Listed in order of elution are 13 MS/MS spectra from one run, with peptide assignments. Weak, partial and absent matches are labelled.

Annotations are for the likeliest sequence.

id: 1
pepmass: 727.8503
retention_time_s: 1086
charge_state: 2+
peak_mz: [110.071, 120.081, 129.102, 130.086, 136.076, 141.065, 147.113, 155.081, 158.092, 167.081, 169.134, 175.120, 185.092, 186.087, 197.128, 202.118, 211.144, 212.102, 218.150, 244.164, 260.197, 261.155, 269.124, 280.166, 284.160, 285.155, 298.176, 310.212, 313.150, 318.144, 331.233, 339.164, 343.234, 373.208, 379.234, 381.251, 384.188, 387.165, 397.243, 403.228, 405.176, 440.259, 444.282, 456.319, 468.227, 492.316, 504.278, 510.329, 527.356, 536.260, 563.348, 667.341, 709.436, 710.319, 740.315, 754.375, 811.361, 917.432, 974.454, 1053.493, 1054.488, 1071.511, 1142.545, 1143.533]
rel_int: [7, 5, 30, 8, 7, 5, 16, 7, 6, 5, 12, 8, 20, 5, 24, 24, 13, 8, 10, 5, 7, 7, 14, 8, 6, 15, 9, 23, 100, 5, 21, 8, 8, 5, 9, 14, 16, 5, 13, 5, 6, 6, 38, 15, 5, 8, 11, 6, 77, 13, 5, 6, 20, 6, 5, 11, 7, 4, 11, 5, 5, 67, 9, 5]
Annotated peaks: y1 +K at 147.11 | y2 +N at 261.16 | y4 +AA at 403.23 | y5 +T at 504.28 | y6 +Y at 667.34 | y7 +S at 754.38 | y8 +Y at 917.43 | y9 +G at 974.45 | y10 +P at 1071.51 | y10²⁺ at 536.26 | y11 +A at 1142.55 | b2 +[+26.0157]-TG at 185.09 | b3 +Q at 313.15 | b4 +A at 384.19 | y1-H2O at 129.10 | y1-NH3 at 130.09 | y10-H2O at 1053.49 | y10-NH3 at 1054.49 | b2-H2O at 167.08 | a3 at 285.16 | int PGY at 318.14 | int PGYS at 405.18 | Y immonium at 136.08
Call: [+26.0157]-TGQAPGYSYTAANK (0.85) or something else (0.15)
From protein: Cytochrome c (CYCS, P99999)
Protein's organism: Homo sapiens
Neutral mass: 1453.686 Da

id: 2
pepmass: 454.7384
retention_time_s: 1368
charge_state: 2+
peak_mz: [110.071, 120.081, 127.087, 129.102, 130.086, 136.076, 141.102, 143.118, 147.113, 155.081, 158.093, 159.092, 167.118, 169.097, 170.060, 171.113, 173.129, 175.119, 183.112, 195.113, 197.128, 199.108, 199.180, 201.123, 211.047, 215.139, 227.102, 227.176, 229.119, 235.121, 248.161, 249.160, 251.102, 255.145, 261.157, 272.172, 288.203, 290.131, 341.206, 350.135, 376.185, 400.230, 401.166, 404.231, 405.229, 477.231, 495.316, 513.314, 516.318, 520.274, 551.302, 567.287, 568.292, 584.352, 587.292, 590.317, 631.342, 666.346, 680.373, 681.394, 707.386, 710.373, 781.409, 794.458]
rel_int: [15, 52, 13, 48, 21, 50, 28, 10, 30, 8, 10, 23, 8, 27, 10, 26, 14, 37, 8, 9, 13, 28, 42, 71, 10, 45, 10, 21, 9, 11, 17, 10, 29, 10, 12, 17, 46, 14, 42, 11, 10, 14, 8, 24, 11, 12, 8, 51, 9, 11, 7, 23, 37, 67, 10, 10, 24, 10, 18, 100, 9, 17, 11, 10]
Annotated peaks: y1 +K at 147.11 | y2 +T at 248.16 | y6 at 710.37 | y7 +A at 781.41 | b2 +[+26.0157]-TA at 199.11 | b4 +SD at 401.17 | y1-H2O at 129.10 | y1-NH3 at 130.09 | a2 at 171.11 | F immonium at 120.08
Call: [+26.0157]-TASDFITK (0.35) or something else (0.65)
Neutral mass: 907.462 Da

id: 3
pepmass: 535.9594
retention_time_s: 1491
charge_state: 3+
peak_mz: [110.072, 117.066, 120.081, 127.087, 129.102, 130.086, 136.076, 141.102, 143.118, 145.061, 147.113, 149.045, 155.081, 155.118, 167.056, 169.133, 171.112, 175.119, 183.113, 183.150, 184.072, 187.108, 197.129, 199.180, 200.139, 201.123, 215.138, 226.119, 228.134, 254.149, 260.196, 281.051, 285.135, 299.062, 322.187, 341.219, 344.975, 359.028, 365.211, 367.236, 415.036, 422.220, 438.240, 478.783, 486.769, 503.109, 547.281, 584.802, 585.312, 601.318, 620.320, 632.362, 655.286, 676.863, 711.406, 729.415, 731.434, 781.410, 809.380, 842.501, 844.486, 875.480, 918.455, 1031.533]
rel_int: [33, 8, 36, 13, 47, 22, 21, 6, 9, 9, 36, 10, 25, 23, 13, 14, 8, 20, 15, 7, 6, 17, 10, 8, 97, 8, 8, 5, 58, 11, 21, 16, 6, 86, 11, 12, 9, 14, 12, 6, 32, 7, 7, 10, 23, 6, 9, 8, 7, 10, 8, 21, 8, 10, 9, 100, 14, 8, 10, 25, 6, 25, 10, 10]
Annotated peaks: y1 +K at 147.11 | y2 +L at 260.20 | y7 at 918.46 | y8 +L at 1031.53 | y9²⁺ +H at 584.80 | y10²⁺ +A at 620.32 | y11²⁺ +L at 676.86 | b2 +[+26.0157]-AG at 155.08 | b3 +V at 254.15 | b4 +L at 367.24 | y1-H2O at 129.10 | y1-NH3 at 130.09 | a2 at 127.09 | H immonium at 110.07
Call: [+26.0157]-AGVLAHLEEERDLK (0.80) or something else (0.20)
Neutral mass: 1604.856 Da

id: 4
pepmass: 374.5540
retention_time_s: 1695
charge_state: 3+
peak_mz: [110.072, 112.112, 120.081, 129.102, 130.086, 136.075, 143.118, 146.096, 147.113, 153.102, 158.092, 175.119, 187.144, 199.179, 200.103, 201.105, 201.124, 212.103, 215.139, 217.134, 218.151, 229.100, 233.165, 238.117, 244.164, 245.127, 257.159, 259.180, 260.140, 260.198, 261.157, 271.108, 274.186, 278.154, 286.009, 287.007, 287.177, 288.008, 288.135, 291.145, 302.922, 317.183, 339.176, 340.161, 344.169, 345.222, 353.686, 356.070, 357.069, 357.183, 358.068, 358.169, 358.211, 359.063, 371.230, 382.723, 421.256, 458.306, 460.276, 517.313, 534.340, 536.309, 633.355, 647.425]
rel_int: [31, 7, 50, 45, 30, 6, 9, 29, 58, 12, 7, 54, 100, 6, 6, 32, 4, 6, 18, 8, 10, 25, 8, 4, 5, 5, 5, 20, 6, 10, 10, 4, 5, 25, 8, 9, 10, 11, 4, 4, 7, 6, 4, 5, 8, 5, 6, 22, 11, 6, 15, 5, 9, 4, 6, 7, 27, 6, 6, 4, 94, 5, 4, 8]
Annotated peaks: y1 +K at 147.11 | y2 +A at 218.15 | y7²⁺ at 382.72 | b2 +[+26.0157]-IF at 287.18 | b3 +A at 358.21 | b6²⁺ +PNH at 353.69 | y1-H2O at 129.10 | y1-NH3 at 130.09 | y2-NH3 at 201.12 | a1 at 112.11 | a2 at 259.18 | H immonium at 110.07 | F immonium at 120.08
Call: [+26.0157]-IFAPNHVVAK (0.65) or LYRTAWIAK (0.10) or something else (0.25)
Different peptides fit this precursor.
Neutral mass: 1120.640 Da

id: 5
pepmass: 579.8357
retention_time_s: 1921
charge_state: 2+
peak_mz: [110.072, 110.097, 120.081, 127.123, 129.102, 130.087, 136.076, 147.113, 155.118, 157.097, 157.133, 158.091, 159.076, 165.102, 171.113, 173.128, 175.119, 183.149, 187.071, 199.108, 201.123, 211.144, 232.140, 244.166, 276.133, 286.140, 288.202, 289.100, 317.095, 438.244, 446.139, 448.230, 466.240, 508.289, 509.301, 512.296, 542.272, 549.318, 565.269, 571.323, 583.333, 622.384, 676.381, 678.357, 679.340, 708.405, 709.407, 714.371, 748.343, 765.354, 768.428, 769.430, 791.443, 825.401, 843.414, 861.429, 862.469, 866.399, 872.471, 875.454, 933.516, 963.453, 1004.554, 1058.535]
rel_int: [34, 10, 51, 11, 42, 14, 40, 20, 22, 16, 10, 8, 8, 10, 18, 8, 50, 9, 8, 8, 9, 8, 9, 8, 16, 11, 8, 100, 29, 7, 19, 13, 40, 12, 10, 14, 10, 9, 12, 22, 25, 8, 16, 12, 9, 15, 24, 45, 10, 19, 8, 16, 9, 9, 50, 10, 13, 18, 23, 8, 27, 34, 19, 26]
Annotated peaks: y1 +R at 175.12 | y4 +FLN at 549.32 | y5 +E at 678.36 | y6 +L at 791.44 | y8 +AA at 933.52 | y9 +A at 1004.55 | b1 +[+26.0157]-K at 155.12 | y1-NH3 at 158.09 | a1 at 127.12 | precursor-NH3²⁺ at 571.32 | F immonium at 120.08
Call: [+26.0157]-KAAALEFLNR (0.85) or something else (0.15)
From protein: Stress-induced-phosphoprotein 1 (STIP1, P31948)
Protein's organism: Homo sapiens
Neutral mass: 1157.657 Da

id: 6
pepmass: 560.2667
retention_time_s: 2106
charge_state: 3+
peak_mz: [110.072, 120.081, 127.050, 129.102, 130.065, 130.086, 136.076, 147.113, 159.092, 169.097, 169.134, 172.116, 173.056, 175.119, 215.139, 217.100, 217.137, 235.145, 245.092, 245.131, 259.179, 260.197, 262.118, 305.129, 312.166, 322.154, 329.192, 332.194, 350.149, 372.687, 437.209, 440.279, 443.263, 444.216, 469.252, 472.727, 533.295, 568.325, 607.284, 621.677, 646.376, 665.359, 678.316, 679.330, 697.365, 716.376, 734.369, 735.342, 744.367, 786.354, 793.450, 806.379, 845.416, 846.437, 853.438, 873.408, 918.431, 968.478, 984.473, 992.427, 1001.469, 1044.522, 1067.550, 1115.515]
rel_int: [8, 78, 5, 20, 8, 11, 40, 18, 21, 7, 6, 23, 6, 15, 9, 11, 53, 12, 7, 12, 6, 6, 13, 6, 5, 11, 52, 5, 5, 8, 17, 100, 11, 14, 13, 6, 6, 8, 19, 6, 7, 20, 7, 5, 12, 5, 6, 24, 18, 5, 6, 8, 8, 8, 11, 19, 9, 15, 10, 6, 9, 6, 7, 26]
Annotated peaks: y1 +R at 175.12 | y3 +GP at 329.19 | y4 +D at 444.22 | y5 +Y at 607.28 | y6 +A at 678.32 | y7 +G at 735.34 | y8 +A at 806.38 | b6 at 744.37 | b6²⁺ at 372.69 | b7 +E at 873.41 | b7²⁺ at 437.21 | b8²⁺ +A at 472.73 | b9 +G at 1001.47 | y3-NH3 at 312.17 | a2 at 259.18 | a6 at 716.38 | a7 at 845.42 | F immonium at 120.08 | Y immonium at 136.08
Call: [+26.0157]-IFRDGEEAGAYDGPR (0.65) or something else (0.35)
Neutral mass: 1677.778 Da

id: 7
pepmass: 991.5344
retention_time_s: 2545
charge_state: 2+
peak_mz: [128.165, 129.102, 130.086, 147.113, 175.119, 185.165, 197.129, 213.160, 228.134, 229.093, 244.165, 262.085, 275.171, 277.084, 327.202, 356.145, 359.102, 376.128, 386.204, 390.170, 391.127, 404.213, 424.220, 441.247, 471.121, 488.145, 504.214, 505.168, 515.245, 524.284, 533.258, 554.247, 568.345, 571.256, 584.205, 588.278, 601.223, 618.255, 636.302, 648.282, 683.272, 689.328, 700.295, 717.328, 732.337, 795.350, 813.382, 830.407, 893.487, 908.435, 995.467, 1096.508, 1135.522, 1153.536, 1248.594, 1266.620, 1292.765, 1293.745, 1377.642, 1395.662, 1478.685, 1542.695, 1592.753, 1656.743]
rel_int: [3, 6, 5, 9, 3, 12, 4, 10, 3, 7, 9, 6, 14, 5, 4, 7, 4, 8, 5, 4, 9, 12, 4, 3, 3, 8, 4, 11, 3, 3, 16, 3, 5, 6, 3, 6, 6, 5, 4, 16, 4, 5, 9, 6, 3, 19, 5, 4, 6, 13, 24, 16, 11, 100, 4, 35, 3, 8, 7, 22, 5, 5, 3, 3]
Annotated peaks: y1 +K at 147.11 | y2 +P at 244.17 | y5 +PLN at 568.35 | y12 at 1293.75 | b2 +[+26.0157]-VA at 197.13 | b6 at 689.33 | y1-H2O at 129.10 | y1-NH3 at 130.09
Call: [+26.0157]-VAPEEHPTLLTEAPLNPK (0.40) or something else (0.60)
Neutral mass: 1981.054 Da

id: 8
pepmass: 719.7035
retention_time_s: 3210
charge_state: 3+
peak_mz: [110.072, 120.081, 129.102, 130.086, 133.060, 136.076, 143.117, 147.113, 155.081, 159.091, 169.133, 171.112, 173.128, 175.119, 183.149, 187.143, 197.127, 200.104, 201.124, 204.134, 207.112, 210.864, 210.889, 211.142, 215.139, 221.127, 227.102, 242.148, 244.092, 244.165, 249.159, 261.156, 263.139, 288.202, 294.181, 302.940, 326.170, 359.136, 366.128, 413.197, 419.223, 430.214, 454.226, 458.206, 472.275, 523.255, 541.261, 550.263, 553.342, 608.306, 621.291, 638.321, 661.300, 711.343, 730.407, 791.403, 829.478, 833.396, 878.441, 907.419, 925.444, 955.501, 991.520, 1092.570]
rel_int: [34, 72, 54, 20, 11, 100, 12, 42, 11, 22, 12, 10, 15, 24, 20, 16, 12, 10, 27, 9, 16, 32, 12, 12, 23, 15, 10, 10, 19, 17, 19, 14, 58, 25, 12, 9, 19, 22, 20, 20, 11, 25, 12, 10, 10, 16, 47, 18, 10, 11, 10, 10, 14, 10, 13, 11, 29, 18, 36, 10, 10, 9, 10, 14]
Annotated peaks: y1 +K at 147.11 | y2 +N at 261.16 | y4 +GT at 419.22 | y5 +M at 550.26 | y7 +LQ at 791.40 | y8 +S at 878.44 | y9 +I at 991.52 | y10 +T at 1092.57 | b2 +[+26.0157]-LG at 197.13 | b4 +TD at 413.20 | b5 +Q at 541.26 | b6 +P at 638.32 | y1-H2O at 129.10 | y1-NH3 at 130.09 | y6-NH3 at 661.30 | b5-H2O at 523.26 | b6-NH3 at 621.29 | a2 at 169.13 | int PLD at 326.17 | int LQMG at 430.21 | int DQPL at 454.23
Call: [+26.0157]-LGTDQPLDQATISLQMGTNK (0.85) or something else (0.15)
From protein: Calponin-1 (CNN1, P51911)
Protein's organism: Homo sapiens
Neutral mass: 2156.089 Da

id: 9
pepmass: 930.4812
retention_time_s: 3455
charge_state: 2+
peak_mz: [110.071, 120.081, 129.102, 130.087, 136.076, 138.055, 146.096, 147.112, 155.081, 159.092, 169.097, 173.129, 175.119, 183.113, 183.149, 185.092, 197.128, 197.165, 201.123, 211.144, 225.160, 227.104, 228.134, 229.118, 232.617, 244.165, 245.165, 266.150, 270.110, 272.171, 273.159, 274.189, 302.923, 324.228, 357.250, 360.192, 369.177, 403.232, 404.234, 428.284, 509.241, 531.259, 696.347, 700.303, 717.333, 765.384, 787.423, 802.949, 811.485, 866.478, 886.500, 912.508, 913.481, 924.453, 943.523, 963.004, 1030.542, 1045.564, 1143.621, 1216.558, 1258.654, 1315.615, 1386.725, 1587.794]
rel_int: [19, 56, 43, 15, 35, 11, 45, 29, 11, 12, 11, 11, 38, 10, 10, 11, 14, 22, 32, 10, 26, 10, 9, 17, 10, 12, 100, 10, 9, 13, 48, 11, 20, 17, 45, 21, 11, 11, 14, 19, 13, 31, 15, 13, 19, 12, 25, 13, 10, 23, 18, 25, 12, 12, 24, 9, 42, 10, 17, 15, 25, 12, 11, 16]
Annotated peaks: y1 +K at 147.11 | y3 +PL at 357.25 | y4 +A at 428.28 | y7 +TEE at 787.42 | y8 +V at 886.50 | y9 +G at 943.52 | y10 +S at 1030.54 | y11 +L at 1143.62 | y12 +D at 1258.65 | y14 +GA at 1386.73 | y16 +SN at 1587.79 | b2 +[+26.0157]-VF at 273.16 | b3 +S at 360.19 | b5 +NG at 531.26 | b7 +AD at 717.33 | y1-H2O at 129.10 | y1-NH3 at 130.09 | b7-NH3 at 700.30 | a2 at 245.17 | int AP at 169.10 | int LS-CO at 173.13 | int LS-H2O at 183.11 | int PL-CO at 183.15 | int LS at 201.12 | int PL at 211.14 | int DL at 229.12 | F immonium at 120.08
Call: [+26.0157]-VFSNGADLSGVTEEAPLK (0.85) or something else (0.15)
From protein: Alpha-1-antitrypsin (SERPINA1, P01009)
Protein's organism: Homo sapiens
Neutral mass: 1858.948 Da

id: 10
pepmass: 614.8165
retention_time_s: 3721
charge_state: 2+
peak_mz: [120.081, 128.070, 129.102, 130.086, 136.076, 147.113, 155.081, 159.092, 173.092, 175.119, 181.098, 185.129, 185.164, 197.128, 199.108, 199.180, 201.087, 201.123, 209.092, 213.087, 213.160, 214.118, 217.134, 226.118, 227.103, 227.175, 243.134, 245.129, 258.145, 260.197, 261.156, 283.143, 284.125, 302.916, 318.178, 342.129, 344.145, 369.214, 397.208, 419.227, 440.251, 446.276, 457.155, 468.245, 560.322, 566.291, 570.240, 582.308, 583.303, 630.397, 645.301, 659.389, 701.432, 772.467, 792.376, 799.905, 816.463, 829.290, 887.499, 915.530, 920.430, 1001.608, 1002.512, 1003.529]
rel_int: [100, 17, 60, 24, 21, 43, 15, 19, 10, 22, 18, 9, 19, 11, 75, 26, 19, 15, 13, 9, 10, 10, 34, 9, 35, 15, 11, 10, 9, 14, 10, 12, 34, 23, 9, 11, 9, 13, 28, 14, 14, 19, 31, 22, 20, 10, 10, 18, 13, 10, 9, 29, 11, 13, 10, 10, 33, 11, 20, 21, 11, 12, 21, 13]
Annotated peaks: y1 +K at 147.11 | y2 +L at 260.20 | y3 +W at 446.28 | y4 +N at 560.32 | y5 +V at 659.39 | y6 +I at 772.47 | y7 +D at 887.50 | b2 +[+26.0157]-EA at 227.10 | b3 +D at 342.13 | b4 +D at 457.16 | b5 +I at 570.24 | y1-H2O at 129.10 | y1-NH3 at 130.09 | b2-H2O at 209.09 | a1 at 128.07 | a2 at 199.11 | int DDI at 344.15 | W immonium at 159.09
Call: [+26.0157]-EADDIVNWLK (0.85) or something else (0.15)
From protein: Protein disulfide-isomerase (P4HB, P07237)
Protein's organism: Homo sapiens
Neutral mass: 1227.618 Da

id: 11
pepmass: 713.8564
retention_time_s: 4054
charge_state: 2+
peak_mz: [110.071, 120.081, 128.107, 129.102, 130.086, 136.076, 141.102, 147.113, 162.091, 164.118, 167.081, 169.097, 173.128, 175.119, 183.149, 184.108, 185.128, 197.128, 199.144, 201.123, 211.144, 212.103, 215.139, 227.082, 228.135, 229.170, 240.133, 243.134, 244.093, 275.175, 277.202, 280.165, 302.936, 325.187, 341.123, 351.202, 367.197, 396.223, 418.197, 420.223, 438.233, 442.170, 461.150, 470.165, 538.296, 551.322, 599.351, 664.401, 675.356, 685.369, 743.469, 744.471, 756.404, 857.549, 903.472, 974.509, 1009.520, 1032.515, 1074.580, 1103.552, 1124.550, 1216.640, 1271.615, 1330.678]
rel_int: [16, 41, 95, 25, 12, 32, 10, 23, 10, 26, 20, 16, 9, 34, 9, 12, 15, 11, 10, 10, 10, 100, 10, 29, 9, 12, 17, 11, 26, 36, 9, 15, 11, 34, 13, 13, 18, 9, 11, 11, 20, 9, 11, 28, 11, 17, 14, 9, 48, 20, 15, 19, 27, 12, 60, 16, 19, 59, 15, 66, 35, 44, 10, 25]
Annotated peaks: y1 +K at 147.11 | y3 +GY at 367.20 | y4 +A at 438.23 | y5 +L at 551.32 | y6 +I at 664.40 | y9 +SEE at 1009.52 | y10 +D at 1124.55 | y11 +F at 1271.62 | b3 +[+42.0106]-IFD at 418.20 | y1-H2O at 129.10 | y1-NH3 at 130.09 | y4-H2O at 420.22 | a1 at 128.11 | a2 at 275.18 | int DSEE at 461.15 | F immonium at 120.08 | Y immonium at 136.08
Call: [+42.0106]-IFDSEEILAGYK (0.85) or something else (0.15)
Formula: C66H99N13O22
From protein: Asparagine--tRNA ligase, cytoplasmic (NARS1, O43776)
Protein's organism: Homo sapiens
Neutral mass: 1425.698 Da

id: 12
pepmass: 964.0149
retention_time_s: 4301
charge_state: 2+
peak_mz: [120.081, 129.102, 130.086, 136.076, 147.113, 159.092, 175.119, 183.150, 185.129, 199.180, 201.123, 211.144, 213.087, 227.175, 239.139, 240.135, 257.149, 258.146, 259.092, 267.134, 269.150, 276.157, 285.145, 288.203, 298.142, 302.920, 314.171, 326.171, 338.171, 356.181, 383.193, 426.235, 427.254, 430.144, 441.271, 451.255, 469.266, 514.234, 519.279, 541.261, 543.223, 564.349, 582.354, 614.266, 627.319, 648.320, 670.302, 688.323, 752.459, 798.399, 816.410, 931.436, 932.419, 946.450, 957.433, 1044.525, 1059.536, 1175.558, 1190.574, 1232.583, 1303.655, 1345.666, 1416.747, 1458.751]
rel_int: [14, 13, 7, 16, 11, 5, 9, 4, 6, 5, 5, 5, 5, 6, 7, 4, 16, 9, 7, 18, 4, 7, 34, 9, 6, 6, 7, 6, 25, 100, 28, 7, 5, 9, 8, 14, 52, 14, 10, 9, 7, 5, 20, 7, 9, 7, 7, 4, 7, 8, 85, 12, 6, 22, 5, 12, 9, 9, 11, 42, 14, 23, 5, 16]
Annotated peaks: y1 +K at 147.11 | y2 +E at 276.16 | y4 +KD at 519.28 | y5 +E at 648.32 | y7 +PA at 816.41 | y8 +D at 931.44 | y9 +L at 1044.53 | y10 +M at 1175.56 | y11 +G at 1232.58 | y12 +L at 1345.67 | y13 +L at 1458.75 | b2 +[+42.0106]-EL at 285.15 | b3 +A at 356.18 | b4 +I at 469.27 | b5 +L at 582.35 | b7 +LG at 752.46 | y1-H2O at 129.10 | y1-NH3 at 130.09 | y2-H2O at 258.15 | y7-H2O at 798.40 | b2-H2O at 267.13 | b3-H2O at 338.17 | b4-H2O at 451.26 | a2 at 257.15 | a4 at 441.27 | int LA at 185.13 | int IL-CO at 199.18 | int DP at 213.09 | int IL at 227.18 | int PAE at 298.14 | int LDP at 326.17 | int PAEK at 426.24 | int PAEKD at 541.26 | int PAEKDE at 670.30
Call: [+42.0106]-ELAILLGMLDPAEKDEK (0.80) or something else (0.20)
Neutral mass: 1926.015 Da

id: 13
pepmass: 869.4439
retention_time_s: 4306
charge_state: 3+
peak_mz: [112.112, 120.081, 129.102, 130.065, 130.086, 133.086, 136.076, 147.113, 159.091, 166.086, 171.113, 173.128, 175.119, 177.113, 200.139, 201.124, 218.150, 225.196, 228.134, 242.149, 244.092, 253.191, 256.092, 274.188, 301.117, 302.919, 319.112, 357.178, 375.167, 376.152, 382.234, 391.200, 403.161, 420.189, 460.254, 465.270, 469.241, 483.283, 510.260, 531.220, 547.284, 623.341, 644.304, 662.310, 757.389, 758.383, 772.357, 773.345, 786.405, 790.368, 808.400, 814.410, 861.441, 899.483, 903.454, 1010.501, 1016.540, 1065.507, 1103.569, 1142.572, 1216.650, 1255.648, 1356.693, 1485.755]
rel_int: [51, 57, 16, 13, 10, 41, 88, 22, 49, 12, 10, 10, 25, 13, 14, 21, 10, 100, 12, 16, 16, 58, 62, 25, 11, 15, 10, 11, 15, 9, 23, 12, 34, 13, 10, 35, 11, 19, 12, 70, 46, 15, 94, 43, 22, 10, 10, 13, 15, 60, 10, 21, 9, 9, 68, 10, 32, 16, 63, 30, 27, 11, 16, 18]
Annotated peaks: y1 +R at 175.12 | y2 +V at 274.19 | y4 +GE at 460.25 | y5 +S at 547.28 | y6 +D at 662.31 | y7 +Q at 790.37 | y8 +L at 903.45 | y9 +L at 1016.54 | y10 +S at 1103.57 | y11 +L at 1216.65 | b2 +[+26.0157]-ND at 256.09 | b3 +F at 403.16 | b4 +Q at 531.22 | b5 +L at 644.30 | b6 +I at 757.39 | b7 +G at 814.41 | y7-H2O at 772.36 | y7-NH3 at 773.35 | a3 at 375.17 | int IG at 171.11 | int LS-CO at 173.13 | int LS at 201.12 | int QL at 242.15 | int QD at 244.09 | int QDG at 301.12 | int IQD at 357.18 | F immonium at 120.08 | Y immonium at 136.08
Call: [+26.0157]-NDFQLIGIQDGYLSLLQDSGEVR (0.90)
From protein: Eukaryotic translation initiation factor 5A-1 (EIF5A, P63241)
Protein's organism: Homo sapiens
Neutral mass: 2605.310 Da

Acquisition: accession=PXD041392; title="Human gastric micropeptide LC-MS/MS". Source species: Homo sapiens. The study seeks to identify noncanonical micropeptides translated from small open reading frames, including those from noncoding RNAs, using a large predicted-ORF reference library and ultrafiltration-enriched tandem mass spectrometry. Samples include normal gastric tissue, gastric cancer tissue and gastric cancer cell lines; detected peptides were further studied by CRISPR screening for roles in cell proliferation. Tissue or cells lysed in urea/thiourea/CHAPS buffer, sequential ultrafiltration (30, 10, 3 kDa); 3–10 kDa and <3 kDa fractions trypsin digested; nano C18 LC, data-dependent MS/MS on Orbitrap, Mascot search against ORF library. Sample conditions: extract: 3-10 kDa ultrafiltration fraction. The proteins were cleaved with trypsin. MS instrument: Orbitrap Fusion Lumos | fragmentation: HCD.